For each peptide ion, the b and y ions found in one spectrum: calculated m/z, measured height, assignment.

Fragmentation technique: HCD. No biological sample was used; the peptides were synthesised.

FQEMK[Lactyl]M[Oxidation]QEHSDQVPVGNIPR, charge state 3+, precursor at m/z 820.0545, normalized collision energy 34
Mz 175.119 Int 14 y1+
Mz 272.172 Int 11 y2+
Mz 276.134 Int 30 b2+
Mz 376.724 Int 11 y7++
Mz 385.256 Int 2 y3+
Mz 405.177 Int 13 b3+
Mz 556.320 Int 19 y5+
Mz 655.389 Int 7 y6+
Mz 659.847 Int 6 y12++
Mz 724.368 Int 2 y13++
Mz 752.441 Int 100 y7+
Mz 804.327 Int 2 b12++
Mz 851.510 Int 8 y8+
Mz 861.915 Int 4 y15++
Mz 961.973 Int 6 y16++
Mz 979.568 Int 9 y9+
Mz 1027.493 Int 3 y17++
Mz 1092.015 Int 10 y18++
Mz 1094.595 Int 8 y10+
Mz 1181.627 Int 16 y11+
Mz 1318.686 Int 12 y12+
Mz 1447.729 Int 3 y13+

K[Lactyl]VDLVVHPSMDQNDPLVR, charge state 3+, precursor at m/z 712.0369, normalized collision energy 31
Mz 175.119 Int 41 y1+
Mz 242.666 Int 1 y4++
Mz 300.192 Int 21 b2+
Mz 314.189 Int 17 b5++
Mz 415.219 Int 36 b3+
Mz 432.253 Int 4 b7++
Mz 484.324 Int 100 y4+
Mz 524.295 Int 9 b9++
Mz 528.303 Int 9 b4+
Mz 599.351 Int 2 y5+
Mz 636.306 Int 27 y11++
Mz 704.836 Int 44 y12++
Mz 754.370 Int 33 y13++
Mz 803.904 Int 13 y14++
Mz 841.453 Int 18 y7+
Mz 863.499 Int 5 b7+
Mz 874.420 Int 2 b15++
Mz 917.959 Int 38 y16++
Mz 967.494 Int 3 y17++
Mz 1087.520 Int 1 y9+
Mz 1174.552 Int 14 y10+
Mz 1271.605 Int 62 y11+
Mz 1408.664 Int 2 y12+

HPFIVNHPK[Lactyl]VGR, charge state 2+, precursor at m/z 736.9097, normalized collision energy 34
Mz 175.119 Int 45 y1+
Mz 232.140 Int 8 y2+
Mz 235.119 Int 100 b2+
Mz 382.187 Int 7 b3+
Mz 619.854 Int 12 y10++
Mz 628.378 Int 69 y5+
Mz 668.380 Int 60 y11++
Mz 708.383 Int 9 b6+
Mz 765.437 Int 26 y6+
Mz 845.442 Int 7 b7+
Mz 879.480 Int 48 y7+
Mz 978.548 Int 47 y8+
Mz 1091.632 Int 68 y9+
Mz 1238.700 Int 85 y10+
Mz 1335.753 Int 37 y11+

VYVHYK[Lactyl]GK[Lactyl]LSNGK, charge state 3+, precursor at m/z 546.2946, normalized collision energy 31
Mz 147.113 Int 98 y1+
Mz 204.134 Int 17 y2+
Mz 263.139 Int 45 b2+
Mz 362.207 Int 4 b3+
Mz 405.209 Int 100 y4+
Mz 431.727 Int 20 b6++
Mz 460.237 Int 23 b7++
Mz 518.293 Int 66 y5+
Mz 638.338 Int 59 y10++
Mz 687.872 Int 51 y11++
Mz 769.404 Int 25 y12++
Mz 775.431 Int 21 y7+
Mz 862.446 Int 40 b6+
Mz 919.467 Int 96 b7+
Mz 1138.610 Int 9 y9+

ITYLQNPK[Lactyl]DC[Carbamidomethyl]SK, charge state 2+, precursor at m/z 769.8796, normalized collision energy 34
Mz 147.113 Int 54 y1+
Mz 215.139 Int 100 b2+
Mz 234.145 Int 36 y2+
Mz 378.202 Int 92 b3+
Mz 491.286 Int 24 b4+

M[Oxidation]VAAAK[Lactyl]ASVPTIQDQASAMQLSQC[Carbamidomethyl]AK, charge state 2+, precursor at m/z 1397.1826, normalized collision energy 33
Mz 247.111 Int 59 b2+
Mz 318.148 Int 100 b3+
Mz 389.185 Int 72 b4+
Mz 460.222 Int 92 b5+
Mz 660.339 Int 84 b6+
Mz 731.376 Int 50 b7+

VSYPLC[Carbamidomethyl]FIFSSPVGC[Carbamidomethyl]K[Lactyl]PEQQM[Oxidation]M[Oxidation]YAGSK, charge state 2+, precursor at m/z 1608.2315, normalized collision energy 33
Mz 147.113 Int 45 y1+
Mz 234.145 Int 36 y2+
Mz 291.166 Int 91 y3+
Mz 362.203 Int 96 y4+
Mz 525.267 Int 94 y5+
Mz 672.302 Int 55 y6+
Mz 819.338 Int 75 y7+
Mz 1075.455 Int 47 y9+
Mz 1301.550 Int 100 y11+

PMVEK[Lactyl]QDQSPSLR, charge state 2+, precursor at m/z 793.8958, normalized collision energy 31
Mz 175.119 Int 24 y1+
Mz 229.101 Int 100 b2+
Mz 288.203 Int 2 y2+
Mz 328.169 Int 47 b3+
Mz 375.235 Int 7 y3+
Mz 450.710 Int 1 b7++
Mz 457.212 Int 22 b4+
Mz 472.288 Int 42 y4+
Mz 559.320 Int 33 y5+
Mz 657.328 Int 7 b5+
Mz 679.849 Int 1 y11++
Mz 687.378 Int 28 y6+
Mz 745.369 Int 8 y12++
Mz 785.386 Int 19 b6+
Mz 802.405 Int 33 y7+
Mz 900.413 Int 4 b7+
Mz 930.464 Int 50 y8+
Mz 1028.472 Int 4 b8+
Mz 1130.580 Int 29 y9+
Mz 1259.623 Int 68 y10+
Mz 1299.589 Int 2 b11+
Mz 1358.691 Int 40 y11+
Mz 1489.732 Int 3 y12+

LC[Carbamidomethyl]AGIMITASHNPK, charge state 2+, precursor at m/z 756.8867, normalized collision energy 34
Mz 147.113 Int 100 y1+
Mz 244.166 Int 42 y2+
Mz 274.122 Int 73 b2+
Mz 358.208 Int 35 y3+
Mz 402.181 Int 48 b4+
Mz 582.299 Int 30 y5+
Mz 646.305 Int 28 b6+
Mz 754.384 Int 37 y7+
Mz 867.468 Int 42 y8+
Mz 998.509 Int 88 y9+
Mz 1269.608 Int 33 b12+